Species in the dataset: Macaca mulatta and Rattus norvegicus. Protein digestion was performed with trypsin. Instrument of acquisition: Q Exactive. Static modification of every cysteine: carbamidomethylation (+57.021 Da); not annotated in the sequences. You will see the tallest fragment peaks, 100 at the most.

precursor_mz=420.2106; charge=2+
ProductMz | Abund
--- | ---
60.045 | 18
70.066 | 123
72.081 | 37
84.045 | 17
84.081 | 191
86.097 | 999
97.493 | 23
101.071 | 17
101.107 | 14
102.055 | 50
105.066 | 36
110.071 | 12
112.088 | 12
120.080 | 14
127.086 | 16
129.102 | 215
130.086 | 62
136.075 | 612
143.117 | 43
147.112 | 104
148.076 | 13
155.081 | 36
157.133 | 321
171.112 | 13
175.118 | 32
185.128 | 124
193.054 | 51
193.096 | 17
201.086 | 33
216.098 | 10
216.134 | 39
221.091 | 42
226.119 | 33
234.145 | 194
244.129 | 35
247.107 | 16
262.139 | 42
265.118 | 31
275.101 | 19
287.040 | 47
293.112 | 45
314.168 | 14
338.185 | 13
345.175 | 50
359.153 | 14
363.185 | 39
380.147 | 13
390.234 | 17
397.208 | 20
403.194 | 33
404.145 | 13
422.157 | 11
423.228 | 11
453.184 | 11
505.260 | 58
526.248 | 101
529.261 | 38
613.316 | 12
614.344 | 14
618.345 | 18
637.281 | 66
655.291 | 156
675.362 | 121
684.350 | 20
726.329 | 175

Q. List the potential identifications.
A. LAQ[+0.9840]YESK, firm

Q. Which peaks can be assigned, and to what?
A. 147.11 y1, 234.15 y2, 363.19 y3, 526.25 y4, 655.29 y5, 726.33 y6, 185.13 b2, 314.17 b3, 129.10 y1-18, 130.09 y1-17, 216.13 y2-18, 345.18 y3-18, 637.28 y5-18, 157.13 a2, 201.09 int. AQ[+0.9840], 265.12 int. Q[+0.9840]Y-28, 293.11 int. Q[+0.9840]Y, 380.15 int. YES, 404.15 int. Q[+0.9840]YE-18, 422.16 int. Q[+0.9840]YE, 60.05 immonium S, 84.05 immonium E-18, 84.08 immonium K-17, 86.10 immonium L/I, 101.11 immonium K, 102.06 immonium E, 136.08 immonium Y

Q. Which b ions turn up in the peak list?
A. b2 and b3.

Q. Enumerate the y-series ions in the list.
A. y1, y2, y3, y4, y5 and y6.

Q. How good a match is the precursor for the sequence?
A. m/z (calc) = 420.2109; error = -0.7 ppm.

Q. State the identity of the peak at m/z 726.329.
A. m/z 726.329 is identified as y6, representing the last 6 residues (AQYESK), charge 1+.